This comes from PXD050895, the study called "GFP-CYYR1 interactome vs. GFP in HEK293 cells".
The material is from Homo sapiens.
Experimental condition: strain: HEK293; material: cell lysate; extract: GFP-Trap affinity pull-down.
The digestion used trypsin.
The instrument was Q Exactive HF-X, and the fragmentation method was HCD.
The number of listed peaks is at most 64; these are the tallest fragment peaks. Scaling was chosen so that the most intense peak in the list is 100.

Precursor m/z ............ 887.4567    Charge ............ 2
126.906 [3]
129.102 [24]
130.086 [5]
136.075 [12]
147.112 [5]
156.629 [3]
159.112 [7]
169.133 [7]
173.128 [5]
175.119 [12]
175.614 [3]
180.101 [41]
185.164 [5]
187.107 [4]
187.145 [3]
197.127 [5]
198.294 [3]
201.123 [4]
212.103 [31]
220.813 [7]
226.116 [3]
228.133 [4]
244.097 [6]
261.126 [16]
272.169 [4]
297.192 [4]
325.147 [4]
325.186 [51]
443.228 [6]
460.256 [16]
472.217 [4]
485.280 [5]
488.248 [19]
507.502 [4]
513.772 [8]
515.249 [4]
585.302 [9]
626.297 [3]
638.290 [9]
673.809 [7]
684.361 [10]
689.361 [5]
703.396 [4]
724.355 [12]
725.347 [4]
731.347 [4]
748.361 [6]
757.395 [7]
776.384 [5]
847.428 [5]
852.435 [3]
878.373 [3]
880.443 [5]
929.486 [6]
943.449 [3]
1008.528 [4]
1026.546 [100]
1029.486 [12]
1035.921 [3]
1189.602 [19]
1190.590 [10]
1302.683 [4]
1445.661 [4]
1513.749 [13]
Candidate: LM[Oxidation]PNLYPPETIADGVK (prob. 90%)
PTMs: oxidation on M2
Elemental formula: C80H128N18O25S
Calculated monoisotopic mass: 1772.9019 Da
Precursor mass error: -1.7 ppm
Explained intensity: 50%
Backbone bonds with an ion: 7 of 15
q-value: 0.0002
Protein: Serine racemase (SRR, Q9GZT4)
Measured neutral mass: 1772.899 Da
Peaks accounted for: 129.102 = y1-18; 130.086 = y1-17; 136.075 = immonium Y; 147.112 = y1; 197.127 = b2-64; 261.126 = b2; 325.186 = internal-PNL; 472.217 = b4; 488.248 = internal-PNLY; 513.772 = y10^2+; 585.302 = b5; 703.396 = y7; 731.347 = b6-17; 748.361 = b6; 757.395 = y14^2+; 929.486 = y9; 1008.528 = y10-18; 1026.546 = y10; 1189.602 = y11; 1302.683 = y12